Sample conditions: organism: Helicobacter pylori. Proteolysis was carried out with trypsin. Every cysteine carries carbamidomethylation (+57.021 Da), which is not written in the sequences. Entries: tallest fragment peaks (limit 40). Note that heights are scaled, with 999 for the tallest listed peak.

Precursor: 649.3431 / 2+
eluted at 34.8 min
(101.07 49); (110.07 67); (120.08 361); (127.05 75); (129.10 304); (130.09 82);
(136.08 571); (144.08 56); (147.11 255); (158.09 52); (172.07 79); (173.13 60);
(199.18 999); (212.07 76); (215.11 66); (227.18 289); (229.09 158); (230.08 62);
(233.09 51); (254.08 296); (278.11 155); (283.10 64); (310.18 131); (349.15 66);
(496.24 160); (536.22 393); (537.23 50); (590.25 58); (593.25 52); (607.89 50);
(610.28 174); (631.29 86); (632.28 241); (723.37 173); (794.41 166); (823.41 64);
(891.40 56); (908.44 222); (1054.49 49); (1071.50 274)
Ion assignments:
147.11	y(1)
310.18	y(2)
496.24	y(4)
610.28	y(5)
723.37	y(6)
794.41	y(7)
908.44	y(8)
1071.50	y(9)
227.18	b(2)
129.10	y(1)-H2O
130.09	y(1)-NH3
1054.49	y(9)-NH3
199.18	a(2)
144.08	NG-CO internal
172.07	NG internal
278.11	YN internal
349.15	YNA internal
136.08	Y immonium
Suggested sequence: LIYNALNGEYK (0.99)
Modifications: none
Chemical formula: C60H92N14O18
Theoretical neutral mass: 1296.6714 Da
Matched intensity: 63%
Backbone bonds with an ion: 8 of 10
Observed mass: 1296.672 Da
Residues the ladder does not order: G8-E9